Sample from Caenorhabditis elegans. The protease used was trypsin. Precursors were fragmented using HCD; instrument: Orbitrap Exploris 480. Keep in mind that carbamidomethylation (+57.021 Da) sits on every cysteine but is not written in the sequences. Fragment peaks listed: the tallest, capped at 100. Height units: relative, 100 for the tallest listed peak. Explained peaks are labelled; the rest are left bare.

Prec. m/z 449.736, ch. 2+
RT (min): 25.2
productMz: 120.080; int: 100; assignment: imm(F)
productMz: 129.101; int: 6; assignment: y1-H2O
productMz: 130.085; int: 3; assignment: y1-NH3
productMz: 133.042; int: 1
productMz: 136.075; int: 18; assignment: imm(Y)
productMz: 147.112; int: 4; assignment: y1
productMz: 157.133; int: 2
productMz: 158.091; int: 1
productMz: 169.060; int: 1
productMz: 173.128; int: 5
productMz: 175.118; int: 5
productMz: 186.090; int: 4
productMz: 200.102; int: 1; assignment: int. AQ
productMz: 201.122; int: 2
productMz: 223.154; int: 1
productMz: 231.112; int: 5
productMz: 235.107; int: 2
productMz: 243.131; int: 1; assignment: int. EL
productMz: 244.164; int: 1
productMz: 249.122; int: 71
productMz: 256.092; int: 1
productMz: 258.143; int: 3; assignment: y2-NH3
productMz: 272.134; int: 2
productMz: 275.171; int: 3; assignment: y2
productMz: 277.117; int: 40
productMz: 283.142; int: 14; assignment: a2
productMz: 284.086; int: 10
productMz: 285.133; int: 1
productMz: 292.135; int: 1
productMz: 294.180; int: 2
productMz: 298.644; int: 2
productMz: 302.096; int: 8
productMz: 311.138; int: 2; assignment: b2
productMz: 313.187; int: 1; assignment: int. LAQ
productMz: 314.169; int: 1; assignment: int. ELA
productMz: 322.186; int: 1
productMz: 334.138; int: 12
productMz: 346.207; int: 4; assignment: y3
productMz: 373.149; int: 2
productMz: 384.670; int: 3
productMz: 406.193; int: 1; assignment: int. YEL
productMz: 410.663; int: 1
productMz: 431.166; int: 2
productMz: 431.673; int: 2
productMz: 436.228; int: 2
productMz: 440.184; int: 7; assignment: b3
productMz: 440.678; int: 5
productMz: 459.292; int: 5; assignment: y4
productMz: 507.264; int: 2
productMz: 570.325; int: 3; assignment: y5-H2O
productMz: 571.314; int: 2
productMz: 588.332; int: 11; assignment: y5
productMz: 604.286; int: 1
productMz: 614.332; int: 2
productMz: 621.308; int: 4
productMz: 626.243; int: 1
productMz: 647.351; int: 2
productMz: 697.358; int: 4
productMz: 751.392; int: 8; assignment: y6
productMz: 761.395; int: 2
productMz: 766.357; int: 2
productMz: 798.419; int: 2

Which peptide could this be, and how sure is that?
FYELAQK
Probability: 0.99